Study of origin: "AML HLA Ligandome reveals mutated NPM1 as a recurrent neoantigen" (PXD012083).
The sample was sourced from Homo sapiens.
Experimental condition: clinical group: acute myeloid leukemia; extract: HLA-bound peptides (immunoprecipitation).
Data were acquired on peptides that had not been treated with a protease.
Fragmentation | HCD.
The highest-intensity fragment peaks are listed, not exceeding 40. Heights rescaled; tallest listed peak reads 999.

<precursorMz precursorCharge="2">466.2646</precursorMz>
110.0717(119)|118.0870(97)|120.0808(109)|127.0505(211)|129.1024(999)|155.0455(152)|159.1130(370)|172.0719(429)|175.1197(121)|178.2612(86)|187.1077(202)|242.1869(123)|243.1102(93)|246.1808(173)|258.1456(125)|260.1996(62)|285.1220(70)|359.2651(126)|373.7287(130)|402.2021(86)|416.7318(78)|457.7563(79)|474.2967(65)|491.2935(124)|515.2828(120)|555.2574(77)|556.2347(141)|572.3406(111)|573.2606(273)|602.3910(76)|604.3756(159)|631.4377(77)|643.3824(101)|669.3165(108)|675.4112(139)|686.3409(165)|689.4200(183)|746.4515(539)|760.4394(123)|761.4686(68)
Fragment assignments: 118.0870 y1; 155.0455 b2-NH3; 172.0719 b2; 243.1102 b3; 246.1808 y2; 359.2651 y3; 402.2021 internal ASKD; 457.7563 p-NH3++; 474.2967 y4; 555.2574 b6-H2O; 556.2347 b6-NH3; 573.2606 b6; 602.3910 y5; 669.3165 b7-NH3; 686.3409 b7; 689.4200 y6
Shortlist:
1. GNASKDLKV, almost certain, 99%
Mods: none; Elemental formula: C39H70N12O14; Error: +1.3 ppm; Share of listed intensity explained: 35%; Bonds covered: 7 of 8; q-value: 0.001; Neutral mass: 930.515 Da